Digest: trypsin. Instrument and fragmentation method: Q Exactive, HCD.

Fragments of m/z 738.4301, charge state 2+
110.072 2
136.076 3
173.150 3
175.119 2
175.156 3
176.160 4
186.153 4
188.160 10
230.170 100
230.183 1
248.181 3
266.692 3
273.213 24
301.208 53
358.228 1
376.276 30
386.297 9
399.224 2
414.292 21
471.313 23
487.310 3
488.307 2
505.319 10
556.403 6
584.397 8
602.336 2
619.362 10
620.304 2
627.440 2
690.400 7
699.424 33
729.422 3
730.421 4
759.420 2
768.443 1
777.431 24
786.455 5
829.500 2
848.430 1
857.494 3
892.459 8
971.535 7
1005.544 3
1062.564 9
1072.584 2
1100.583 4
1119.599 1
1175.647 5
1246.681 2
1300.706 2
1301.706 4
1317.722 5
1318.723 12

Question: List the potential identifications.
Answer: [+229.1629]-ALGLDSANEK[+229.1629] (0.99)

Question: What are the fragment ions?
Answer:
230.170: whole tag
301.208: b1
699.424: b5
376.276: y1
273.213: a1
777.431: y5
471.313: b3
414.292: b2
619.362: y3
505.319: y2
1062.564: y8
386.297: a2
892.459: y6
584.397: b4
971.535: b8
690.400: y4
556.403: a4
786.455: b6
1175.647: y9
1100.583: b9
857.494: b7
729.422: precursor-H2O++
487.310: y2-H2O
1005.544: y7
829.500: a7
759.420: y5-H2O
1072.584: a9
602.336: y3-NH3
399.224: internal LGLD
768.443: b6-H2O

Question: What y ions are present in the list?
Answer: y1, y2, y3, y4, y5, y6, y7, y8 and y9.

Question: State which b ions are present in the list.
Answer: b1, b2, b3, b4, b5, b6, b7, b8 and b9.

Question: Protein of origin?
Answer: Peptidyl-prolyl cis-trans isomerase FKBP5 (Fkbp5, Q64378), residues 343 to 352.

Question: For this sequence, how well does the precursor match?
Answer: The calculated m/z is 738.4271, so the error is +4.0 ppm.